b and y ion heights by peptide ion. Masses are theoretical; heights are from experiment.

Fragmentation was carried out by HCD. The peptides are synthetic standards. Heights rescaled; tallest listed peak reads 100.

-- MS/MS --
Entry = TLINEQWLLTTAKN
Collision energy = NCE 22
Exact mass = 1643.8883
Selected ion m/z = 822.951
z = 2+
m/z        INTENSITY  Ion
--------------------------------
133.061    2          y1
215.139    92         b2
261.156    33         y2
328.223    35         b3
332.193    28         y3
433.241    52         y4
442.266    16         b4
534.288    91         y5
571.309    22         b5
647.372    57         y6
659.344    10         y11^2
699.367    20         b6
715.886    100        y12^2
760.456    38         y7
772.428    4          y13^2
885.446    21         b7
946.536    47         y8
998.531    29         b8
1074.594   44         y9
1111.615   35         b9
1203.637   26         y10
1212.662   14         b10
1313.710   3          b11
1317.680   79         y11
1384.747   5          b12
1430.764   29         y12

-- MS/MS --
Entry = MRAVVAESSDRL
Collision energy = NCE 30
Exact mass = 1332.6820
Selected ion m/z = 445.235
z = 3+
m/z        INTENSITY  Ion
--------------------------------
132.102    12         y1
229.631    4          b4^2
245.635    4          y4^2
279.165    3          b5^2
288.149    3          b2
288.203    16         y2
289.151    5          y5^2
314.684    2          b6^2
359.186    6          b3
403.230    16         y3
458.254    68         b4
490.262    46         y4
557.323    74         b5
577.294    100        y5
628.360    58         b6
706.337    41         y6
757.403    19         b7
777.374    23         y7

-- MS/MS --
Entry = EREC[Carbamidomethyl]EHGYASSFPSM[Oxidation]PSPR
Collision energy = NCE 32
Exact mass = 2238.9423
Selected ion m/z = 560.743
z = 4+
m/z        INTENSITY  Ion
--------------------------------
175.119    3          y1
228.632    11         y4^2
272.172    6          y2
286.151    1          b2
302.150    4          y5^2
359.204    6          y3
394.192    24         y7^2
407.165    6          b10^3
421.167    5          b6^2
449.677    15         b7^2
456.257    100        y4
467.726    1          y8^2
531.209    22         b8^2
566.727    29         b9^2
603.292    10         y5
610.243    12         b10^2
653.759    24         b11^2
690.324    15         y6
700.319    5          y13^2
727.294    16         b12^2
787.377    13         y7
819.336    3          b14^2
841.326    5          b6
898.347    2          b7
1061.411   1          b8
1132.448   1          b9
1306.512   1          b11

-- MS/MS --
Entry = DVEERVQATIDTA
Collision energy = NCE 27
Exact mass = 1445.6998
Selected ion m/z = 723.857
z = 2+
m/z        INTENSITY  Ion
--------------------------------
191.103    80         y2
215.103    26         b2
306.130    36         y3
344.145    11         b3
419.214    9          y4
428.712    8          b7^2
464.230    12         b8^2
473.188    3          b4
514.754    39         b9^2
520.261    12         y5
571.296    6          b10^2
591.298    8          y6
628.810    13         b11^2
629.289    19         b5
679.333    59         b12^2
719.357    4          y7
728.357    26         b6
856.416    79         b7
927.453    69         b8
974.527    4          y9
1028.501   93         b9
1103.569   5          y10
1141.585   100        b10
1232.612   8          y11
1256.612   54         b11

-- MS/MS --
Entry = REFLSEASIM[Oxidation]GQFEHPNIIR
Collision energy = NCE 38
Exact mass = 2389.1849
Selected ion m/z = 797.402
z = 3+
m/z        INTENSITY  Ion
--------------------------------
175.119    53         y1
288.203    6          y2
375.224    6          y6^2
401.287    4          y3
515.330    6          y4
546.303    17         b4
612.383    100        y5
633.336    15         b5
749.442    43         y6
762.378    35         b6
833.415    24         b7
878.484    16         y7
920.447    42         b8
1025.553   19         y8
1033.531   15         b9
1210.633   16         y10

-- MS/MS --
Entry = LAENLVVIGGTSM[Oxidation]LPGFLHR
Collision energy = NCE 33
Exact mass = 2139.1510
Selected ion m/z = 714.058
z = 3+
m/z        INTENSITY  Ion
--------------------------------
175.119    14         y1
185.128    21         b2
312.178    11         y2
314.171    7          b3
363.706    12         y6^2
425.262    9          y3
428.214    16         b4
537.282    3          y9^2
541.298    13         b5
572.330    4          y4
616.316    4          y11^2
629.352    10         y5
640.366    5          b6
644.827    19         y12^2
701.369    20         y13^2
726.405    100        y6
739.435    5          b7
750.903    14         y14^2
800.437    8          y15^2
839.489    15         y7
914.001    2          y17^2
978.522    2          y18^2
986.524    6          y8
1014.041   8          y19^2
1073.556   7          y9
1174.604   2          y10
1231.625   5          y11
1288.647   16         y12
1401.731   5          y13
1500.799   4          y14

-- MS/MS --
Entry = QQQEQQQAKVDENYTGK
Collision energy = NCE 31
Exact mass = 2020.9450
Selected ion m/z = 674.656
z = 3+
m/z        INTENSITY  Ion
--------------------------------
147.113    28         y1
204.134    74         y2
257.124    64         b2
305.182    65         y3
385.183    19         b3
468.245    23         y4
514.226    12         b4
527.264    47         y9^2
562.783    38         y10^2
582.288    30         y5
626.812    29         y11^2
642.284    8          b5
690.841    46         y12^2
711.331    41         y6
754.871    57         y13^2
770.343    5          b6
819.392    100        y14^2
826.358    86         y7
883.421    74         y15^2
925.426    98         y8
938.427    5          b16^2
947.451    7          y16^2
969.438    3          b8
1053.521   33         y9
1124.558   32         y10
1252.617   11         y11

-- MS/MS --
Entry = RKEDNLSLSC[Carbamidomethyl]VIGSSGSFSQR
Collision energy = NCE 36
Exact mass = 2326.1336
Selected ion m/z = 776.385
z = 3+
m/z        INTENSITY  Ion
--------------------------------
175.119    30         y1
390.210    6          y3
422.220    4          b7^2
478.762    5          b8^2
529.273    12         b4
602.293    5          b10^2
624.310    8          y5
643.316    10         b5
681.331    24         y6
756.400    5          b6
768.363    17         y7
843.432    13         b7
855.396    23         y8
912.417    100        y9
956.516    6          b8
1025.501   58         y10
1043.548   5          b9
1124.569   12         y11
1203.579   5          b10
1284.600   5          y12
1302.647   5          b11

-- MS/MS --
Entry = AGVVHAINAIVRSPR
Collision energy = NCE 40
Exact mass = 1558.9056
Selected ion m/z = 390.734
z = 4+
m/z        INTENSITY  Ion
--------------------------------
129.066    6          b2
175.119    16         y1
228.134    5          b3
232.634    1          b5^2
258.156    1          y4^2
272.172    7          y2
307.690    2          y5^2
359.204    12         y3
364.232    3          y6^2
399.751    6          y7^2
411.911    28         y11^3
456.772    17         y8^2
464.262    4          b5
513.314    37         y9^2
515.305    2          y4
535.299    2          b6
548.833    100        y10^2
614.373    3          y5
617.362    26         y11^2
666.897    5          y12^2
727.457    2          y6
762.426    1          b8
798.494    3          y7
912.537    4          y8
1025.621   2          y9
1096.659   2          y10

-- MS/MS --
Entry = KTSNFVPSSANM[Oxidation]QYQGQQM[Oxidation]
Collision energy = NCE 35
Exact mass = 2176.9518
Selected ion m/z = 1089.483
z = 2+
m/z        INTENSITY  Ion
--------------------------------
166.053    25         y1
230.150    6          b2
294.112    58         y2
431.225    7          b4
479.192    16         y4
578.293    20         b5
607.250    12         y5
640.801    3          b12^2
677.362    100        b6
770.314    10         y6
774.414    4          b7
786.362    3          b14^2
861.446    5          b8
948.479    3          b9
1019.516   7          b10
1133.559   3          b11

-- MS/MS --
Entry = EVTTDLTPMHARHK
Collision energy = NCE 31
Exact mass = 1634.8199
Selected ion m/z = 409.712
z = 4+
m/z        INTENSITY  Ion
--------------------------------
147.113    37         y1
229.118    15         b2
292.826    4          y7^3
324.688    35         y5^2
330.166    13         b3
390.208    16         y6^2
431.214    5          b4
438.735    100        y7^2
489.259    27         y8^2
511.310    36         y4
545.801    4          y9^2
546.241    5          b5
603.314    5          y10^2
648.369    50         y5
779.409    21         y6
876.462    14         y7

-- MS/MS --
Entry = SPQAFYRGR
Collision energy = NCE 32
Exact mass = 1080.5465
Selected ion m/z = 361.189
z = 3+
m/z        INTENSITY  Ion
--------------------------------
175.119    14         y1
185.092    7          b2
194.624    1          y3^2
232.140    15         y2
276.156    8          y4^2
313.151    1          b3
349.690    18         y5^2
384.188    1          b4
385.209    75         y6^2
388.242    1          y3
449.238    100        y7^2
454.225    3          b8^2
497.764    21         y8^2
551.305    3          y4
698.373    4          y5
769.410    4          y6
897.469    1          y7

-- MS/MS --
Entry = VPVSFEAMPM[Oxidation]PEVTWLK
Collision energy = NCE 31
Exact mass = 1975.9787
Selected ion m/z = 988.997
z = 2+
m/z        INTENSITY  Ion
--------------------------------
147.113    10         y1
197.128    85         b2
260.197    19         y2
296.197    22         b3
383.229    23         b4
446.276    19         y3
530.297    8          b5
547.324    37         y4
558.792    5          y9^2
646.392    14         y5
659.340    22         b6
730.377    40         b7
861.417    25         b8
872.488    55         y7
939.462    6          y16^2
1019.523   2          y8
1105.506   15         b10
1116.576   100        y9
1247.616   22         y10
1318.653   19         y11
1447.696   15         y12
1531.717   2          b14
1594.764   8          y13
1681.796   9          y14

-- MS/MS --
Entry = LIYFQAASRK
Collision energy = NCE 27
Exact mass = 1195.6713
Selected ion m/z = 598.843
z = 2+
m/z        INTENSITY  Ion
--------------------------------
147.113    5          y1
227.175    43         b2
303.214    2          y2
330.693    3          y6^2
390.239    22         b3
390.246    22         y3
404.227    10         y7^2
461.283    15         y4
485.759    100        y8^2
532.320    32         y5
537.307    4          b4
542.301    20         y9^2
660.379    39         y6
665.366    2          b5
736.403    2          b6
807.440    51         b7
807.447    51         y7
970.510    92         y8
1050.573   5          b9
1083.595   3          y9